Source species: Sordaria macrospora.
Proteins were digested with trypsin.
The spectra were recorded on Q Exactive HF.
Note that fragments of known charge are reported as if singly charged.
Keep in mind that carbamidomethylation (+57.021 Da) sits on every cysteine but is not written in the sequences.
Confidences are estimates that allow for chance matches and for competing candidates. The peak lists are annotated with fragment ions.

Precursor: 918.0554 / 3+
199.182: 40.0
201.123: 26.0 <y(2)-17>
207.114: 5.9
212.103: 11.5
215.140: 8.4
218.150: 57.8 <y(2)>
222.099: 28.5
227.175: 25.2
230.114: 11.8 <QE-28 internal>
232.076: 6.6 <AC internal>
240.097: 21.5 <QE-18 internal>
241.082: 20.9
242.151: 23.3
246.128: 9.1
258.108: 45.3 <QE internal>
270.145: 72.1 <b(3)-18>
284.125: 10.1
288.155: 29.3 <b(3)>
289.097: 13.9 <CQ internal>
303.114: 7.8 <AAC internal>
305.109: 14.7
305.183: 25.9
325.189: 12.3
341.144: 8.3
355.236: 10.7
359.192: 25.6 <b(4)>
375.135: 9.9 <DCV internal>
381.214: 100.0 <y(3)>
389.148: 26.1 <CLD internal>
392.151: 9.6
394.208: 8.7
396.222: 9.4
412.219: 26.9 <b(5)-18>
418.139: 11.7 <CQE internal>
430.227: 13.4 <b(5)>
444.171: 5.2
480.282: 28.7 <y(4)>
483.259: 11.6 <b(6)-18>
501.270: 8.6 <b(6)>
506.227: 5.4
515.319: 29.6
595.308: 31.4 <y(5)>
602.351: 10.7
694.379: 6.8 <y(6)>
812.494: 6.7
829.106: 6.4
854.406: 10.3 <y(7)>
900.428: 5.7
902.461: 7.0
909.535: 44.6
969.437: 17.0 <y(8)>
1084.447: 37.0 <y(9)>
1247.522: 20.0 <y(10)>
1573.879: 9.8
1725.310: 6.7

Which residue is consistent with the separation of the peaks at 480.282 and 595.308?
The gap comes to 115.026. The residue that fits is aspartate (D), residue mass 115.027.

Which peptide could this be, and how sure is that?
- SSLAAACLDACQEQYDDCVDVYAK 0.99